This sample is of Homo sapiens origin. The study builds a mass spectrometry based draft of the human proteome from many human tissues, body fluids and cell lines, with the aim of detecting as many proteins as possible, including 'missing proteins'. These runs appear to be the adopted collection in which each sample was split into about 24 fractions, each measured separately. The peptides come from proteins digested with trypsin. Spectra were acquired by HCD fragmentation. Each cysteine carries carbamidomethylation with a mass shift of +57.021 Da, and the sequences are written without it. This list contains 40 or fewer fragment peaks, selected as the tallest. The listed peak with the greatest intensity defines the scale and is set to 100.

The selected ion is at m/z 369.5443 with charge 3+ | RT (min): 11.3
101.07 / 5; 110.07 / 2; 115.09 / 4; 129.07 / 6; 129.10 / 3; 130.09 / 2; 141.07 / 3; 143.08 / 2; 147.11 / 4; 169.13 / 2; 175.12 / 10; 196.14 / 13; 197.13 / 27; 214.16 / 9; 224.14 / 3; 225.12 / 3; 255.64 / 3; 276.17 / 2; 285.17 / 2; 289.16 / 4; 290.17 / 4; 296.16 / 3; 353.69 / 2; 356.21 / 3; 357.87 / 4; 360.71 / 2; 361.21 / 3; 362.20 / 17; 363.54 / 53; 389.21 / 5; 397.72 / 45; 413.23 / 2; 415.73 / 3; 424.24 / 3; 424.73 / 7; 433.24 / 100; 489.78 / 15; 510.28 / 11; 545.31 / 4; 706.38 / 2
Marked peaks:
175.12: y(1)
276.17: y(2)
413.23: y(3)
510.28: y(4)
255.64: y(4)^2
362.20: y(6)^2
397.72: y(7)^2
433.24: y(8)^2
289.16: y(8)^3
489.78: y(9)^2
353.69: y(6)-17^2
389.21: y(7)-17^2
424.24: y(8)-18^2
424.73: y(8)-17^2
224.14: b(2)-18
225.12: b(2)-17
296.16: b(3)-17
290.17: b(6)-18^2
101.07: a(1)
214.16: a(2)
363.54: precursor-18^3
115.09: internal AA-28
129.07: internal AG
143.08: internal AA
285.17: internal AGR
356.21: internal AAGR
110.07: H immonium
Ranking:
  QLAAGRPHTR 0.99
Modifications: none | Intensity explained: 82% | Cleavages seen: 8 of 9 | Protein: Cullin-associated NEDD8-dissociated protein 2 (CAND2, O75155) | Taxon: Homo sapiens | Observed mass: 1105.611 Da | Order not shown by the fragments: G5-R6